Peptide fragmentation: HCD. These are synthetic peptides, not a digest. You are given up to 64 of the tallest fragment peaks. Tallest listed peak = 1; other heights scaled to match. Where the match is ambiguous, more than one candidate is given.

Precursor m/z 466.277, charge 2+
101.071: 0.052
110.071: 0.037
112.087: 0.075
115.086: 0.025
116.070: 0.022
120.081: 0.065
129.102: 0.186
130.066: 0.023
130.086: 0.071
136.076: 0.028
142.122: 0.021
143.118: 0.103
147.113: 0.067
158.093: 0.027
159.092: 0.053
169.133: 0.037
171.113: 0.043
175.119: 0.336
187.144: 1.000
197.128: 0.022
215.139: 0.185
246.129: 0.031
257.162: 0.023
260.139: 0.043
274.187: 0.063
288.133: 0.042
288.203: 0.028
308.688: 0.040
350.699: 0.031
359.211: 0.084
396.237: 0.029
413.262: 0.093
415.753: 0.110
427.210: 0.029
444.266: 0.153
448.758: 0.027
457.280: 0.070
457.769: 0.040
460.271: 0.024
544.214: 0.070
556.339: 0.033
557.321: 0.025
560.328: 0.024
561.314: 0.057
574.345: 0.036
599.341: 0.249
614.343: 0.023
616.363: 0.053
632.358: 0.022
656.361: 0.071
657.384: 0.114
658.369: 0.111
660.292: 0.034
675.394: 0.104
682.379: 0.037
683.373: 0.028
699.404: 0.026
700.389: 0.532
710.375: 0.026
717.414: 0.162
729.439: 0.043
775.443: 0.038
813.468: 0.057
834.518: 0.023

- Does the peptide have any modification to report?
  No, none to report.

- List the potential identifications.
  * TLTWRVR (0.98)

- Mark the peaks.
  112.087 is imm(R-NH3), 158.093 is y1-NH3, 159.092 is imm(W), 175.119 is y1, 187.144 is a2, 197.128 is b2-H2O, 215.139 is b2, 257.162 is y2-NH3, 260.139 is int(TW-CO), 274.187 is y2, 288.133 is int(TW), 308.688 is y4^2, 350.699 is y5-NH3^2, 359.211 is y5^2, 413.262 is y3-NH3, 415.753 is y6^2, 457.769 is p-NH3^2, 557.321 is int(LTWR), 599.341 is y4-NH3, 616.363 is y4, 658.369 is b5, 699.404 is y5-H2O, 700.389 is y5-NH3, 717.414 is y5, 813.468 is y6-NH3

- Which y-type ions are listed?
  y1, y2, y4, y5 and y6.